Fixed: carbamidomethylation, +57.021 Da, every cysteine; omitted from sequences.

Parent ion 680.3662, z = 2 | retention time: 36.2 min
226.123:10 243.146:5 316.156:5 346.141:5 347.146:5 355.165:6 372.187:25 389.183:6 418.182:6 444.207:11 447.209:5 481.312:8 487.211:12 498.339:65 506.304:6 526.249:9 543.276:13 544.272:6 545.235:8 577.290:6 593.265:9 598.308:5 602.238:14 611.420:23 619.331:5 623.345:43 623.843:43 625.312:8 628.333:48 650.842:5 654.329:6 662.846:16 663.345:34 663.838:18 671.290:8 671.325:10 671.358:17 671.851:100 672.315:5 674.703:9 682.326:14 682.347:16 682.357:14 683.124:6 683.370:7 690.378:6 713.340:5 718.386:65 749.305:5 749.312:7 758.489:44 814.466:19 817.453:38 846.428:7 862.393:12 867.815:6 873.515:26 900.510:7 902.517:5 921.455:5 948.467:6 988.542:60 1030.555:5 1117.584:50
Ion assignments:
y4 506.304
y6 +PD 718.386
y7 +V 817.453
y9 +NV 1030.555
b4 444.207
b5 +V 543.276
b5-NH3 526.249
b6-NH3 625.312
precursor-H2O^2 671.358
precursor-NH3^2 671.851
PDFAI internal 544.272
Leading candidate: VTENVVPDFAIR (90%)
PTMs: none
Chemical formula: C61H98N16O19
Theoretical neutral mass: 1358.7194 Da
Mass error: -1.2 ppm
Share of listed intensity explained: 26%
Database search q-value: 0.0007
Residues whose order the peaks leave open: V1-E3, P7-D8, F9-R12

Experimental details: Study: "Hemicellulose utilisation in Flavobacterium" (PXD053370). The sample material stems from Flavobacterium sp. F52. Enzyme used for proteolysis: trypsin. Analysis was carried out on Orbitrap Fusion.